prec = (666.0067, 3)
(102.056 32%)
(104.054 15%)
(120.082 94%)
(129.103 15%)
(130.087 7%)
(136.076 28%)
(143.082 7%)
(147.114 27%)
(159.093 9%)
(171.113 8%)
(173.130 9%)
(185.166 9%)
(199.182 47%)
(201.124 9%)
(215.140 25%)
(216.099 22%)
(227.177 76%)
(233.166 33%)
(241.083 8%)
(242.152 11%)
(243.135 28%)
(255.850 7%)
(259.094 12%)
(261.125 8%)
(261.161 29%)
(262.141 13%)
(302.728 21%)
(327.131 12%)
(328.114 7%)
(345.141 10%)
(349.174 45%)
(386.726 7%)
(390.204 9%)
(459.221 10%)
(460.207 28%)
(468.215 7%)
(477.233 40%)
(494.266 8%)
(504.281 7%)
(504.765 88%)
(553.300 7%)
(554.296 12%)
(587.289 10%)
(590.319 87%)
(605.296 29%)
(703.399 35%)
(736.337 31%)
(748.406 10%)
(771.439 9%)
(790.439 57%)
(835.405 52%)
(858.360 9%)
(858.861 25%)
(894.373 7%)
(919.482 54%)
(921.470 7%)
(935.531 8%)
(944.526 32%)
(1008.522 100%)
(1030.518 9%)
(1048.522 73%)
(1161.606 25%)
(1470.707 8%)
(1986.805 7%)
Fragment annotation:
147.114: y(1) +K
262.141: y(2) +D
349.174: y(3) +S
590.319: y(5) +LQ
703.399: y(6) +I
790.439: y(7) +S
919.482: y(8) +E
1048.522: y(9) +E
1161.606: y(10) +I
261.161: b(2) +FL
390.204: b(3) +E
477.233: b(4) +S
605.296: b(5) +Q
736.337: b(6) +M
835.405: b(7) +V
129.103: y(1)-H2O
130.087: y(1)-NH3
460.207: y(4)-NH3
1030.518: y(9)-H2O
459.221: b(4)-H2O
587.289: b(5)-H2O
233.166: a(2)
173.130: internal SI-CO
199.182: internal IL-CO
201.124: internal SI
215.140: internal LE-CO
216.099: internal SQ
227.177: internal IL
241.083: internal EE-H2O
242.152: internal LQ
243.135: internal LE
259.094: internal EE
327.131: internal ESQ-H2O
345.141: internal ESQ
102.056: imm E
104.054: imm M
120.082: imm F
Best match: FLESQMVIEESILQSDK
Posterior probability: 0.99
Formula: C87H142N20O31S; Monoisotopic mass: 1994.9871 Da; Precursor error: +5.6 ppm; Matched intensity: 71%; Backbone bonds with an ion: 14 of 16; From protein: Guanylate-binding protein 6 (GBP6, Q6ZN66); Position in protein: 463-479; Stretches of unproven order: F1-L2, L13-Q14

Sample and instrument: Species sampled: Homo sapiens. Experimental condition: material: saliva; clinical group: healthy. Protease used: trypsin. Ions fragmented via HCD.